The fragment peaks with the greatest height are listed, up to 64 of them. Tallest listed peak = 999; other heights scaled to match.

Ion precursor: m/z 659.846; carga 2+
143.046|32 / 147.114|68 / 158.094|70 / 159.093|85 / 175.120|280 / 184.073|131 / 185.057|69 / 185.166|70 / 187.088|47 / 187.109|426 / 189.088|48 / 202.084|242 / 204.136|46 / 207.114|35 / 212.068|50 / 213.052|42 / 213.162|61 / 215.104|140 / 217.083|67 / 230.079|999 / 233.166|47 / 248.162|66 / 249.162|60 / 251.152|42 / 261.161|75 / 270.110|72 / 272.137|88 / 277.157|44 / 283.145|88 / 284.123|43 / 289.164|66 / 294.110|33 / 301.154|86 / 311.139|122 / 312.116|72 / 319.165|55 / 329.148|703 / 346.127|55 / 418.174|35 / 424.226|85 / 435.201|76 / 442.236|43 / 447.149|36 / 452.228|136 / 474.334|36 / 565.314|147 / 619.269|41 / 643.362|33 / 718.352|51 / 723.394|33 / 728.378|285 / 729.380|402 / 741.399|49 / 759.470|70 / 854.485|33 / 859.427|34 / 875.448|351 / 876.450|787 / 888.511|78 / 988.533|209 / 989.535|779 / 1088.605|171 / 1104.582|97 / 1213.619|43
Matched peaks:
ion	m/z
y1	147.114
y2	248.162
y4	474.334
y7	759.470
y8	888.511
y10	1104.582
b2	215.104
b3-H2O	284.123
a2	187.109
Potential peptides:
  DVSEEVADLLTK: very likely
Modified residues: none; Chemical formula: C56H95N13O23; Calculated monoisotopic mass: 1317.6664 Da; Intensity explained: 11%; Organism: Bombyx mori; Residues whose order the peaks leave open: D1-V2, S3-E4, V6-D8

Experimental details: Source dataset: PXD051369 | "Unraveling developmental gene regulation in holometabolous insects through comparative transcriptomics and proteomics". Sampled organism(s): Bombyx mori. Experimental condition: material: whole animal; time: egg, freshly laid (white); stage: egg. Digest: trypsin. Peptides were fragmented with HCD and the spectra were recorded on Orbitrap Exploris 480.